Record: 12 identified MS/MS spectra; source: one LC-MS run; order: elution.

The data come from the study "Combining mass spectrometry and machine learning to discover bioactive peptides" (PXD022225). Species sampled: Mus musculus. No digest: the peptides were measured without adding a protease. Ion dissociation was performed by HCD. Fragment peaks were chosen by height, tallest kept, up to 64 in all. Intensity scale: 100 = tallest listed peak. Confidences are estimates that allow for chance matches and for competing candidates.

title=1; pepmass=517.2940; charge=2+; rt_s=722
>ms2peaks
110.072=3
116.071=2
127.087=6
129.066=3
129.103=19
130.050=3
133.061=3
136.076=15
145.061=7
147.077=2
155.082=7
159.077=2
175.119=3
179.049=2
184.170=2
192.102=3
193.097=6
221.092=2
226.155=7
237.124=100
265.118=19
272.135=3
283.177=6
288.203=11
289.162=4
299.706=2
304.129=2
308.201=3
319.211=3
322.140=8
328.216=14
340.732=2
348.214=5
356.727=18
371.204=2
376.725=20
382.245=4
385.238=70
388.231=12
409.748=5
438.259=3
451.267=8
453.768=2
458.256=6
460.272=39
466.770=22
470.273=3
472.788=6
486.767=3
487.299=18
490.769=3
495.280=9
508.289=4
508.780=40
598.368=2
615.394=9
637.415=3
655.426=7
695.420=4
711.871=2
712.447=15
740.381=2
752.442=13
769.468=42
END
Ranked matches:
1. TYGPKVVRN (almost certain)
Share of listed intensity explained: 75%
Observed mass: 1032.573 Da
Peaks accounted for:
int. GP-28 127.087
y1 133.061
Y immonium 136.076
int. GP 155.082
int. YG-28 193.097
int. YG 221.092
int. PK 226.155
a2 237.124
b2 265.118
y2-17 272.135
int. GPK 283.177
y2 289.162
b3-18 304.129
y5(2+) 308.201
b3 322.140
y6-17(2+) 348.214
y6(2+) 356.727
y3-17 371.204
y7-17(2+) 376.725
int. GPKV 382.245
y7(2+) 385.238
y3 388.231
b8(2+) 451.267
y8-17(2+) 458.256
y8(2+) 466.770
y4-17 470.273
y4 487.299
precursor-18(2+) 508.289
precursor-17(2+) 508.780
y5-17 598.368
y5 615.394
y6-17 695.420
y6 712.447
y7-17 752.442
y7 769.468

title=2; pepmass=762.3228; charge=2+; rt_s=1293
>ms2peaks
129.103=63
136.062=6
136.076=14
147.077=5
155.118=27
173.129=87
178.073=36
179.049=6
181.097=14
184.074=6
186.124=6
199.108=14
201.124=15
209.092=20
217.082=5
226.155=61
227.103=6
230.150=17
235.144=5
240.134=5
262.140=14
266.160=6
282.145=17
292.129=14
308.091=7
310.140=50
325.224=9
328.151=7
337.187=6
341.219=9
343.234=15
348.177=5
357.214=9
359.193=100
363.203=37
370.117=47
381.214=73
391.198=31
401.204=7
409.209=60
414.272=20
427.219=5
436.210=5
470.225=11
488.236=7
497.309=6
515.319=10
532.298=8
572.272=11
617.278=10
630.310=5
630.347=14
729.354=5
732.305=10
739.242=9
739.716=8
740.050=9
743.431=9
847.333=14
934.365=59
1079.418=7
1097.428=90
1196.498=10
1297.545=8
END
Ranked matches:
1. EPTVYSDDEEPKD (almost certain)
Share of listed intensity explained: 53%
Observed mass: 1522.631 Da
Peaks accounted for:
Y immonium 136.076
int. TV-28 173.129
a2 199.108
int. TV 201.124
b2-18 209.092
int. PK 226.155
b2 227.103
y2 262.140
b3-18 310.140
b3 328.151
y3 359.193
b4-18 409.209
b4 427.219
y4-18 470.225
y4 488.236
b5-18 572.272
y5 617.278
y6 732.305
y7 847.333
y8 934.365
y9-18 1079.418
y9 1097.428
y10 1196.498
y11 1297.545

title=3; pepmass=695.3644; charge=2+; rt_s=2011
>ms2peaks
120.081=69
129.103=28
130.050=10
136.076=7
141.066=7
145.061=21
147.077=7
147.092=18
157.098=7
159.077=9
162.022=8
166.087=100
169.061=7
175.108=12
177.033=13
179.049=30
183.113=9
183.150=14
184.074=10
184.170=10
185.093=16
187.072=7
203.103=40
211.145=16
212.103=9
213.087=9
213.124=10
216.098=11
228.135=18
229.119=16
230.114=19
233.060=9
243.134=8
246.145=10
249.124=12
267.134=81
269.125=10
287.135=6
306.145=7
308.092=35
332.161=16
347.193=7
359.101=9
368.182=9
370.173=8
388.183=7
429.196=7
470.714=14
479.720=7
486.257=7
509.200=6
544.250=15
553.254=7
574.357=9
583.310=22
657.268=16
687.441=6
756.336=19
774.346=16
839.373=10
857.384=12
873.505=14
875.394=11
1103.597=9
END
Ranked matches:
1. ASQTEGELKVTQV (highly likely)
Share of listed intensity explained: 13%
Observed mass: 1388.714 Da
Peaks accounted for:
b2-18 141.066
b2 159.077
y2-18 228.135
y2-17 229.119
y2 246.145
b3-18 269.125
b3 287.135
y3 347.193
b4-18 370.173
b4 388.183
y5 574.357
y6 687.441
y8 873.505
y10 1103.597

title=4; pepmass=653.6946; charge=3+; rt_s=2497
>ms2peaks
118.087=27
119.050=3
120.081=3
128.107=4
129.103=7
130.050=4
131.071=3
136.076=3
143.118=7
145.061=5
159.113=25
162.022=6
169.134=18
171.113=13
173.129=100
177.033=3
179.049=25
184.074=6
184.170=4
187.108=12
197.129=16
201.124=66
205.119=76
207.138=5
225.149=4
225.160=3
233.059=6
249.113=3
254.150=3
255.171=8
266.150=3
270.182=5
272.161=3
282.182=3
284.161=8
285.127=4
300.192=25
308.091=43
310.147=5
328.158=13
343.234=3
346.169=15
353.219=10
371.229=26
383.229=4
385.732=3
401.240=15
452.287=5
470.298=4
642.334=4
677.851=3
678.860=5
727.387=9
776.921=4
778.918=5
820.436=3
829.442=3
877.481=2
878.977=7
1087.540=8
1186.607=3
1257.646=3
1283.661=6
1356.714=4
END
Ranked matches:
1. VSLQPVESESVKVASITVS (highly likely)
Share of listed intensity explained: 29%
Observed mass: 1958.062 Da
Peaks accounted for:
a2 159.113
b2 187.108
y2 205.119
int. ASI-18 254.150
int. ASI 272.161
b3-18 282.182
b3 300.192
int. VASI 371.229
y4-18 401.240
y9(2+) 452.287
b12(2+) 642.334
b14(2+) 727.387
b12 1283.661

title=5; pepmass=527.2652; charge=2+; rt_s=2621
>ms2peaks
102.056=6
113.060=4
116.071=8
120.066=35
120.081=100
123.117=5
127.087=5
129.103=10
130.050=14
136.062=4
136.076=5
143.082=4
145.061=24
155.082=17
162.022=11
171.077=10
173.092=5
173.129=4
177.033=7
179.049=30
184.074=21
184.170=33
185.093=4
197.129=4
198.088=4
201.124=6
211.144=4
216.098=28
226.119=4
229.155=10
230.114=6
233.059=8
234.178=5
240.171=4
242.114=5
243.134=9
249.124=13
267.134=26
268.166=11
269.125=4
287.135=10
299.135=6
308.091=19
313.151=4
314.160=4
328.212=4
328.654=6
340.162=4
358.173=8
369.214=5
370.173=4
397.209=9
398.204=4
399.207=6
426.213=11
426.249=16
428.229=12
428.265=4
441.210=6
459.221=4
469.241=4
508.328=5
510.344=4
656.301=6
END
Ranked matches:
1. SGAAATQSLFT (almost certain)
Share of listed intensity explained: 47%
Observed mass: 1052.516 Da
Peaks accounted for:
y1-18 102.056
y1 120.066
F immonium 120.081
int. AA 143.082
b2 145.061
int. AT-18 155.082
int. AT 173.092
int. SL-28 173.129
b3-18 198.088
int. SL 201.124
b3 216.098
int. TQ 230.114
y2-18 249.124
y2 267.134
b4-18 269.125
b4 287.135
b5-18 340.162
b5 358.173
b6-18 441.210
b6 459.221
b8-18 656.301

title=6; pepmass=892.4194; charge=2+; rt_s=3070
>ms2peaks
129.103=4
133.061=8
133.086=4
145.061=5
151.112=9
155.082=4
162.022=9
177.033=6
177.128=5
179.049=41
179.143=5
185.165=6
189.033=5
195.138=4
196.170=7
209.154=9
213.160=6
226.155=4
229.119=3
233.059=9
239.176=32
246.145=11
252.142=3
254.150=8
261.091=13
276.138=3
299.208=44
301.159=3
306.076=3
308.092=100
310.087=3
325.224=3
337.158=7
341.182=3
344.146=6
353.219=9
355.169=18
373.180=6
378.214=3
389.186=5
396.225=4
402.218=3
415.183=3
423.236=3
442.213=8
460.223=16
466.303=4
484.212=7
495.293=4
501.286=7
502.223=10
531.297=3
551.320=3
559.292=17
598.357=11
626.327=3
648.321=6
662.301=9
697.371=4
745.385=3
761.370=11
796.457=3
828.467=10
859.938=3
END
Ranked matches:
1. DDIANSEENPTPGVVIN (highly likely)
Share of listed intensity explained: 8%
Observed mass: 1782.824 Da
Peaks accounted for:
y1 133.061
y2-17 229.119
y2 246.145
b3 344.146
b4 415.183
y6 598.357
y8 796.457

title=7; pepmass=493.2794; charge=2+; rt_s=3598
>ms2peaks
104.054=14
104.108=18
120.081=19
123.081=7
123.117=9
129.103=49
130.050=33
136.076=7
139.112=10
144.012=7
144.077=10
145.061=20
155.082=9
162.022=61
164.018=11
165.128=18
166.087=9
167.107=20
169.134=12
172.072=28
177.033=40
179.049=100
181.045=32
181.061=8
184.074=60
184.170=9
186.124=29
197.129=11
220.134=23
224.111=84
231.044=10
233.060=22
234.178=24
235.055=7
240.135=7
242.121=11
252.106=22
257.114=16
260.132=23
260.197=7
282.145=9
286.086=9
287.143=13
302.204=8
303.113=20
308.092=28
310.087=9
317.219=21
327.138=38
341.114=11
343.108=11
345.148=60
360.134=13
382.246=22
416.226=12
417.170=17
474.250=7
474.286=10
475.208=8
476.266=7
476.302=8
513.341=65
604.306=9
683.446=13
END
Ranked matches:
1. NGMGIPVGKL (almost certain)
Share of listed intensity explained: 16%
Observed mass: 984.544 Da
Peaks accounted for:
M immonium 104.054
a2 144.077
b2 172.072
y2 260.197
b3-17 286.086
b3 303.113
y3 317.219
b4-17 343.108
b4 360.134
y5 513.341
y7 683.446

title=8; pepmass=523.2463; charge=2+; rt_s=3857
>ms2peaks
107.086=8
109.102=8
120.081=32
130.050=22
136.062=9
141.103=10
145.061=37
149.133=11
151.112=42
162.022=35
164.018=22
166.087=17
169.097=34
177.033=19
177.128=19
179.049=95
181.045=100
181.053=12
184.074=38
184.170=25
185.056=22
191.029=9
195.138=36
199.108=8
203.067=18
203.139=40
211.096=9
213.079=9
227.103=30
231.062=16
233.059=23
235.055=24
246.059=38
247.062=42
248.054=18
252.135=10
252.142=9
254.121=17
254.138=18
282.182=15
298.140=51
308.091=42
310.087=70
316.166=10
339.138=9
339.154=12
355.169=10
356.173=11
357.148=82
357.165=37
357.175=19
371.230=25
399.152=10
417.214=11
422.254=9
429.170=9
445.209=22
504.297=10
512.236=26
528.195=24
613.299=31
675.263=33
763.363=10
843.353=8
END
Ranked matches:
1. DDPEAFPALA (highly likely)
Share of listed intensity explained: 12%
Observed mass: 1044.478 Da
Peaks accounted for:
F immonium 120.081
a2 203.067
y2 203.139
b2 231.062
y4 371.230
b5 528.195
b6 675.263
b8 843.353

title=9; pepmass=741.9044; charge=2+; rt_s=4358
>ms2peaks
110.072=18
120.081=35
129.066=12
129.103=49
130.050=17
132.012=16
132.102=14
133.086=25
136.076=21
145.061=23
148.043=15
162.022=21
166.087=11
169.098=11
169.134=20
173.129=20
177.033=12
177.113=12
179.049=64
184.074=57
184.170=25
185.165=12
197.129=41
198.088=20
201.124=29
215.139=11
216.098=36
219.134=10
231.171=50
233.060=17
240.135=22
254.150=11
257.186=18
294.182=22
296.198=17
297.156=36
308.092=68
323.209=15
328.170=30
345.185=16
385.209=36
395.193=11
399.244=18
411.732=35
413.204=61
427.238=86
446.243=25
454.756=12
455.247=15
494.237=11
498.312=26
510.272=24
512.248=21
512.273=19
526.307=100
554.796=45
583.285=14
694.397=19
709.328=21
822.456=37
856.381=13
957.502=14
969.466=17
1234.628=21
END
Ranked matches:
1. VPVMVPAQSQAGSLV (almost certain)
Share of listed intensity explained: 36%
Observed mass: 1481.794 Da
Peaks accounted for:
a2 169.134
b2 197.129
int. AGS-18 198.088
int. AGS 216.098
y2 231.171
b3 296.198
int. PAQ 297.156
int. PVM 328.170
a4 399.244
b4 427.238
a5 498.312
int. PAQSQ 512.248
b5 526.307
int. PAQSQA 583.285
b7 694.397
b8 822.456
y10 957.502
b13-18 1234.628

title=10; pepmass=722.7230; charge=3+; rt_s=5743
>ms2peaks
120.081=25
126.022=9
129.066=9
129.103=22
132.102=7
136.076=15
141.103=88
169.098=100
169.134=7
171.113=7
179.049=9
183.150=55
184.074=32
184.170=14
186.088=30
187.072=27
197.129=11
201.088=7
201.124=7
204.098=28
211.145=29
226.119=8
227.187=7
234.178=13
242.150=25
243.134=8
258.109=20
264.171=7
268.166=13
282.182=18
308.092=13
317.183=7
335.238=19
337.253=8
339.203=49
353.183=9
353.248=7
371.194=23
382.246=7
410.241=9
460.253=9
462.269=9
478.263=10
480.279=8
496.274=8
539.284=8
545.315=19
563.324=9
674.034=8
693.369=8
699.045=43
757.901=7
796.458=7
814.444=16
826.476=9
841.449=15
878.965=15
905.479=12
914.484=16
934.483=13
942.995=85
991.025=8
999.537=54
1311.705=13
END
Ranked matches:
1. APLGAELQESARQKLQELQG (highly likely)
Share of listed intensity explained: 70%
Observed mass: 2165.147 Da
Peaks accounted for:
int. GA 129.066
a2 141.103
b2 169.098
int. LG 171.113
int. PL-28 183.150
y2-18 186.088
y2-17 187.072
int. AE 201.088
y2 204.098
int. PL 211.145
int. LQ 242.150
int. EL 243.134
int. QE 258.109
b3-18 264.171
int. PLG 268.166
b3 282.182
y3 317.183
b4 339.203
int. ELQ-18 353.183
int. ELQ 371.194
a5 382.246
b5 410.241
b6 539.284
y19(3+) 699.045
y13(2+) 757.901
y14(2+) 814.444
y15(2+) 878.965
y16-18(2+) 905.479
y16(2+) 914.484
y17-17(2+) 934.483
y17(2+) 942.995
y18-17(2+) 991.025
y18(2+) 999.537

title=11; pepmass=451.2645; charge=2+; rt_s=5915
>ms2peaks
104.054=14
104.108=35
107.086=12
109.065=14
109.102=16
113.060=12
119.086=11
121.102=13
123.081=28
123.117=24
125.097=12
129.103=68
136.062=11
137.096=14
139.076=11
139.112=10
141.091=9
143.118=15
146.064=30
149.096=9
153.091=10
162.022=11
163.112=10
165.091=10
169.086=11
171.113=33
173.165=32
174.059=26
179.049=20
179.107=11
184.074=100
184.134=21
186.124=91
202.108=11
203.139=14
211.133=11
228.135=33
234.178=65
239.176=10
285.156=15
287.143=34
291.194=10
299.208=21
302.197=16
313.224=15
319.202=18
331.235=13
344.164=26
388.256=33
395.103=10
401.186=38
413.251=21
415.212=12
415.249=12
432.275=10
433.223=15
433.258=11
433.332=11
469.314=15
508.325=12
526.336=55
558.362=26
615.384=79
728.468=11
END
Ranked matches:
1. (+42.01)-MLGGLGKLA (almost certain)
Share of listed intensity explained: 30%
Observed mass: 900.514 Da
Peaks accounted for:
M immonium 104.054
a1 146.064
b1 174.059
y2 203.139
int. LGG 228.135
int. GGLG 285.156
b2 287.143
int. LGK 299.208
y3-18 313.224
y3 331.235
b3 344.164
y4 388.256
b4 401.186
y6 558.362
y7 615.384
y8 728.468

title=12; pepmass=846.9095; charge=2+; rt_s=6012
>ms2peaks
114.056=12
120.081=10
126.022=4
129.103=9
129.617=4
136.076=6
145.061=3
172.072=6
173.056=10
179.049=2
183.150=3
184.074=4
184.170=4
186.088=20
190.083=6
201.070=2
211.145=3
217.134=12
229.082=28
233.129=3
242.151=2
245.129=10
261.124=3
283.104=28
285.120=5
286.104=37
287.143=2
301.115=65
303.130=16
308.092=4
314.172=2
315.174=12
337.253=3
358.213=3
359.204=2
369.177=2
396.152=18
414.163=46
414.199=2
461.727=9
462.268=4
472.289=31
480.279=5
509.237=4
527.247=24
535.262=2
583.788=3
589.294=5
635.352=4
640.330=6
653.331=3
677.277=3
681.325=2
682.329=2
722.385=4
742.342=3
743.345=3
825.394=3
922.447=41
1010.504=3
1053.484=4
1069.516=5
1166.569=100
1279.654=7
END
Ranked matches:
1. (+42.01)-ADGQLPFPCSYPSRL (almost certain)
Share of listed intensity explained: 78%
Observed mass: 1691.804 Da
Peaks accounted for:
b1 114.056
F immonium 120.081
Y immonium 136.076
int. DG-28 145.061
int. DG 173.056
int. LP-28 183.150
int. GQ 186.088
int. PC 201.070
int. LP 211.145
int. PF-28 217.134
b2 229.082
int. YP-28 233.129
int. QL 242.151
int. PF 245.129
int. YP 261.124
b3 286.104
int. DGQ 301.115
y3-17 358.213
b4-18 396.152
b4 414.163
int. DGQL 414.199
y8(2+) 461.727
y4 472.289
b5-18 509.237
b5 527.247
y9(2+) 535.262
y10(2+) 583.788
y5 635.352
y11(2+) 640.330
y6 722.385
y7 825.394
y8 922.447
y9 1069.516
y10 1166.569
y11 1279.654